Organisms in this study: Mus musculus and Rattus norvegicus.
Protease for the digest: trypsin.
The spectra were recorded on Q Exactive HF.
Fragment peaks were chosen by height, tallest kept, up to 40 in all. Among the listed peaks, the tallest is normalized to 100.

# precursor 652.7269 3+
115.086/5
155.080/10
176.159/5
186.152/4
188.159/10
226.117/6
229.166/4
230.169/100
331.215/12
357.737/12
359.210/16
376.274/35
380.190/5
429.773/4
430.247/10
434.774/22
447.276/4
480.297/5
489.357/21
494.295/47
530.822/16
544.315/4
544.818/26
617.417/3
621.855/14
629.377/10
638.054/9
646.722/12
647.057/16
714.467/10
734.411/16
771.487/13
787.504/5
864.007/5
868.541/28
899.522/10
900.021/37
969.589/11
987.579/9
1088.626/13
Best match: [TMT6plex]-EAK[TMT6plex]AETPGPQIK[TMT6plex]
Probability: 99%
Modified residues: a TMT 6/10/11-plex tag on the N-terminus, a TMT 6/10/11-plex tag on K3 and a TMT 6/10/11-plex tag on K12 | Calculated monoisotopic mass: 1955.1660 Da | Matched intensity: 81% | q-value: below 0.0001 | Precursor neutral mass: 1955.159 Da | Order not shown by the fragments: none
Marked peaks: PG internal 155.080, PQ internal 226.117, cleaved tag 230.169, a1 331.215, y4++ 357.737, b1 359.210, y1 376.274, PGPQ internal 380.190, b4++ 429.773, b2 430.247, y6++ 434.774, y2 489.357, b5++ 494.295, b6++ 544.818, y3 617.417, b8++ 621.855, AK[TMT6plex]AE internal 629.377, precursor-H2O+++ 646.722, precursor-NH3+++ 647.057, y4 714.467, b10++ 734.411, y5 771.487, b3 787.504, y6 868.541, y7 969.589, b5 987.579, b6 1088.626